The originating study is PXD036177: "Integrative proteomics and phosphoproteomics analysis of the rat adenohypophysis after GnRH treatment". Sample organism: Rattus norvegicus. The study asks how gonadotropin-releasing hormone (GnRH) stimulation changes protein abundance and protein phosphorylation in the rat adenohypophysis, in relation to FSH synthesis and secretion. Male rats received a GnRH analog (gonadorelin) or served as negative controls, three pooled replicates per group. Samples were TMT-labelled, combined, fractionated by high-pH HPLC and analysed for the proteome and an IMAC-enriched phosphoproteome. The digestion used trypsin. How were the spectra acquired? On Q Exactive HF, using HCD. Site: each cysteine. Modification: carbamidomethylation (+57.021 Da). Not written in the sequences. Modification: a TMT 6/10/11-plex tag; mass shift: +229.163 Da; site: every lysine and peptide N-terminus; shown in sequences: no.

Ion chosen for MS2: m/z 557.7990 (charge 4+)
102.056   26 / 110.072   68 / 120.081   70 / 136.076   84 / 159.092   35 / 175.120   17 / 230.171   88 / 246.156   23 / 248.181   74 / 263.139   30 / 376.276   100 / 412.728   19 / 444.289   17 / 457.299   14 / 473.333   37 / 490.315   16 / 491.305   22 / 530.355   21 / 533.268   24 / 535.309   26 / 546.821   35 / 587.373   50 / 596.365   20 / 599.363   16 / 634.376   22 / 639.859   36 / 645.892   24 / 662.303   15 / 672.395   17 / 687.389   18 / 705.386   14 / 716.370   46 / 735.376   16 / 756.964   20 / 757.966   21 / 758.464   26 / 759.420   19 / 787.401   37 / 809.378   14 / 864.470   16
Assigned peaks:
m/z 102.06: Imm-E
m/z 136.08: Imm-Y
m/z 159.09: Imm-W
m/z 230.17: cleaved tag
m/z 246.16: y2²⁺
m/z 376.28: y1
m/z 491.31: y2
m/z 546.82: y5²⁺
m/z 639.86: y6²⁺
m/z 716.37: b4
m/z 735.38: y4
m/z 787.40: b5
Likeliest peptide: ELEDAYWKDEDK
Confidence: 0.99
Explained intensity: 42% | Backbone bonds with an ion: 7 of 11 | Observed mass: 2227.167 Da